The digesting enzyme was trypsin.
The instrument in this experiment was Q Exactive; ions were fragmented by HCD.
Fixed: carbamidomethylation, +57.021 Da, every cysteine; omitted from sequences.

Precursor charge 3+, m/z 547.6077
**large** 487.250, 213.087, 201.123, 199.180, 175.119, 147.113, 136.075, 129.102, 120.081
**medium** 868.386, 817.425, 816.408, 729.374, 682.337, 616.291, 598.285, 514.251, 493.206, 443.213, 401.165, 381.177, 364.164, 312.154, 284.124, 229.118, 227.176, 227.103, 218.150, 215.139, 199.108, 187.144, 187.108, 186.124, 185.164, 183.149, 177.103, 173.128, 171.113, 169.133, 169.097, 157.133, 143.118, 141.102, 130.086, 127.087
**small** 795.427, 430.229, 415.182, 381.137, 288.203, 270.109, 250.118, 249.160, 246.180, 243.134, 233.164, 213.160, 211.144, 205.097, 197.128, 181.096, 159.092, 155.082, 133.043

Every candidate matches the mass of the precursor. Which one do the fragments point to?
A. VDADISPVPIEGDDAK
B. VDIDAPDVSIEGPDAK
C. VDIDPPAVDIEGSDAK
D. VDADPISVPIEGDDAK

Final answer: B, VDIDAPDVSIEGPDAK. Matched b and y ions by option: 4 for A, 9 for B, 3 for C and 3 for D.

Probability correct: 0.99
Peaks accounted for:
y1	147.113
y2	218.150
y4	430.229
y5	487.250
y6	616.291
y7	729.374
y8	816.408
b4	443.213
b5	514.251
y1-18	129.102
y1-17	130.086
y2-17	201.123
y6-18	598.285
a2	187.108
int. GPD	270.109
int. DAP	284.124
int. PDV	312.154
int. DIDA	415.182